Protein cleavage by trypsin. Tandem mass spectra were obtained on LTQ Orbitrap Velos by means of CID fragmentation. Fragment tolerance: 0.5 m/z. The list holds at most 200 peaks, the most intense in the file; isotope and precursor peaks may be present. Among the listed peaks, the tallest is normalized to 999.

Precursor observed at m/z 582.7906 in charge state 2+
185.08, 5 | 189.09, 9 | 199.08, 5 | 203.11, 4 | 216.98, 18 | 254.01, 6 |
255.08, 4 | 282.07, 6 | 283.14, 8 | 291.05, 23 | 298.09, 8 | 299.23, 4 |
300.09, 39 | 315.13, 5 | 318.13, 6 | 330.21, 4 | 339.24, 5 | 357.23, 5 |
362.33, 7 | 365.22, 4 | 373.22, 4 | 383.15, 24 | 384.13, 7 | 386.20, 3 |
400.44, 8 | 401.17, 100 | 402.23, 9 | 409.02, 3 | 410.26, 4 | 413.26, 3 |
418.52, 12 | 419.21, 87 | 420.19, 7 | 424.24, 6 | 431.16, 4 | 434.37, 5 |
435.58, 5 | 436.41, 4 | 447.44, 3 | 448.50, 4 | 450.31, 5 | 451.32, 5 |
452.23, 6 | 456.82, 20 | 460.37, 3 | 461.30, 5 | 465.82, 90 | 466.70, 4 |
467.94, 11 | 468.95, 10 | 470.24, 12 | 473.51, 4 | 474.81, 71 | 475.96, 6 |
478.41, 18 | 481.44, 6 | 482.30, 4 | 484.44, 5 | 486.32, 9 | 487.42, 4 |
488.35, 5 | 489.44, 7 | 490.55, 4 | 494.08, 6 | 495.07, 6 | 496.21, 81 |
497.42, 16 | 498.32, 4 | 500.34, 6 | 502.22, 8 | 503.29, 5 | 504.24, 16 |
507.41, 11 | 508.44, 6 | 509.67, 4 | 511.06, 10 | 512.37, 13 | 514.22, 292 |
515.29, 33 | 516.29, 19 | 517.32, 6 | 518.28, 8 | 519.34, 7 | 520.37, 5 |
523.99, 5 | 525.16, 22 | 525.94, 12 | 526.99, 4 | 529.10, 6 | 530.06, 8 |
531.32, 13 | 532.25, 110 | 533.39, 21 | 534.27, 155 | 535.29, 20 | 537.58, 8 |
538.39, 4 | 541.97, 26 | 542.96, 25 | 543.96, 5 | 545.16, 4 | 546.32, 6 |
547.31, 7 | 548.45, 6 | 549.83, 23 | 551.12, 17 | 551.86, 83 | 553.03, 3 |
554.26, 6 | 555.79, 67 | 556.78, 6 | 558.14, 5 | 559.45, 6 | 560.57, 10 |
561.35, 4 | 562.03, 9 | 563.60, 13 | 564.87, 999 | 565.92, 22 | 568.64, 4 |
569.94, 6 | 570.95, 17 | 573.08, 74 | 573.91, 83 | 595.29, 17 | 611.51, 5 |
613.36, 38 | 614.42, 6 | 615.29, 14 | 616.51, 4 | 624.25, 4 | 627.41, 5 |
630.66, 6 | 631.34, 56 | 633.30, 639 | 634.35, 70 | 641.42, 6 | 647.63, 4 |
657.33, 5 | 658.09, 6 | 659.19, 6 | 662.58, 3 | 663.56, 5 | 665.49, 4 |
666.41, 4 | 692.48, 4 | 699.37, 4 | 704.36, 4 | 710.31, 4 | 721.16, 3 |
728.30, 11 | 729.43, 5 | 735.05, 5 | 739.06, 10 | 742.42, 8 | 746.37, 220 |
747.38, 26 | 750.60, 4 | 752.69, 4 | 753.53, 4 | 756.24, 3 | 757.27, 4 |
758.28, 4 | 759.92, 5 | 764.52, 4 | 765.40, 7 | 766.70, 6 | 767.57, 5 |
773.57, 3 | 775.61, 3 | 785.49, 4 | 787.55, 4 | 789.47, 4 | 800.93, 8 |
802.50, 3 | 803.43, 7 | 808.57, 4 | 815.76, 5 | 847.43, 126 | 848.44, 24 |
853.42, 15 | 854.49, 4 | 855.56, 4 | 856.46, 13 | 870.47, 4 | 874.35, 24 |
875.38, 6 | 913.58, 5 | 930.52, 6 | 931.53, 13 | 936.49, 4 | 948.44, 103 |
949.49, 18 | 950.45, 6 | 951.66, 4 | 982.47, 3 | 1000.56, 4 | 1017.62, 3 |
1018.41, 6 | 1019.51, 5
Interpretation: DTTTIVDGAGSK, near certain
Modifications: none
Molecular formula: C47H81N13O21
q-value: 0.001
Precursor neutral mass: 1163.567 Da
Order not fixed by the main ion series: D1-T2, T4-I5, D7-A9, G10-K12
Fragment assignments:
291.05: y3
300.09: b3-H2O
401.17: b4-H2O or y5-H2O
419.21: b4 or y5
465.82: y10-H2O^2+
474.81: y10^2+
514.22: b5-H2O
515.29: b5-H2O isotope
532.25: b5
533.39: b5 isotope
534.27: y6
535.29: y6 isotope
573.91: parent-H2O^2+
613.36: b6-H2O
614.42: b6-H2O isotope
631.34: b6
633.30: y7
634.35: y7 isotope
746.37: y8 or b7
847.43: y9
848.44: y9 isotope
874.35: b9
875.38: b9 isotope
948.44: y10
949.49: y10 isotope